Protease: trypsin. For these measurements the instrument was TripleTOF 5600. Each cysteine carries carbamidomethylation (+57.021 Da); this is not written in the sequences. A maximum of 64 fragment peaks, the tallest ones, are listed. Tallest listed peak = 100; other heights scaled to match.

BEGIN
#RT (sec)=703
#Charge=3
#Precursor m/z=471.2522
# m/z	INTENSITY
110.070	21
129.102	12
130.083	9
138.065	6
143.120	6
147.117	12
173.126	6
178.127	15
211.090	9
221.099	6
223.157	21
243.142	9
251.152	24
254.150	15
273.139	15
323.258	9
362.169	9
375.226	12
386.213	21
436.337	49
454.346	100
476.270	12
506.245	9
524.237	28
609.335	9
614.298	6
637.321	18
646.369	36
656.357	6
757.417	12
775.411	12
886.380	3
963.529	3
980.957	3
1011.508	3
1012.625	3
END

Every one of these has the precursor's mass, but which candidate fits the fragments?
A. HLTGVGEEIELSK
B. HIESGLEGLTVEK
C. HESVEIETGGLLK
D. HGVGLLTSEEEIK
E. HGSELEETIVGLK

Choice B (HIESGLEGLTVEK).

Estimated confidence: 99%
Ion assignments: imm. H at 110.07; y1-H2O at 129.10; y1-NH3 at 130.08; a2 at 223.16; b2 at 251.15; y3 at 375.23; y4 at 476.27; b5-H2O at 506.25; b5 at 524.24; b6 at 637.32; y6 at 646.37; y7-H2O at 757.42; y7 at 775.41